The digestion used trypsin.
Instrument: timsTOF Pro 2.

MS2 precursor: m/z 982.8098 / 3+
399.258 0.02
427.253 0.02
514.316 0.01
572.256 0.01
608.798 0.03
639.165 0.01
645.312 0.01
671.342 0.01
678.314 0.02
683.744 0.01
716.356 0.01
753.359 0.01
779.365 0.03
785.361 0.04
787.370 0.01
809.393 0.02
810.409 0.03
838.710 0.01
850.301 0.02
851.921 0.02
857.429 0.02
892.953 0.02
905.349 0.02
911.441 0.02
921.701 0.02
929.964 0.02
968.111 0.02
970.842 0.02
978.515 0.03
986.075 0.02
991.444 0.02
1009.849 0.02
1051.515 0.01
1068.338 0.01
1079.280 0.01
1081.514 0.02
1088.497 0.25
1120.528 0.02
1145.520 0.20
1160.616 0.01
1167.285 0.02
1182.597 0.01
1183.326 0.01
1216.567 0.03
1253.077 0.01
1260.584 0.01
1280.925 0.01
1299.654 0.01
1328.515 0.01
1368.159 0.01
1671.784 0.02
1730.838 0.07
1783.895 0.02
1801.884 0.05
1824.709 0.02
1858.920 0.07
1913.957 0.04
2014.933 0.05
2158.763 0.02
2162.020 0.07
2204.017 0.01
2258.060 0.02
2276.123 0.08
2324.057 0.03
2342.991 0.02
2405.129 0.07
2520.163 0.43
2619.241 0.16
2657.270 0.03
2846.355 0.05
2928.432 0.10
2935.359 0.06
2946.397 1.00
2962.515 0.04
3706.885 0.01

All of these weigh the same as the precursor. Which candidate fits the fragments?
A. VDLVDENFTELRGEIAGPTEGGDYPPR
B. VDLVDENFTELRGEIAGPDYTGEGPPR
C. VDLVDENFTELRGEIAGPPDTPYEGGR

VDLVDENFTELRGEIAGPPDTPYEGGR (C).

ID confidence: firm
Peak annotations: a4 399.258, b4 427.253, y6 678.314, b12++ 716.356, y7 779.365, b7 785.361, b14++ 809.393, b15-NH3++ 857.429, y17++ 892.953, y25+++ 911.441, b17++ 929.964, y9 991.444, y20++ 1081.514, y10 1088.497, y11 1145.520, y12 1216.567, y23++ 1260.584, y16 1671.784, b15 1730.838, b16-H2O 1783.895, b16 1801.884, b17 1858.920, y18 1913.957, y20 2162.020, y21-H2O 2258.060, y21 2276.123, y22 2405.129, y23 2520.163, y24 2619.241, p 2946.397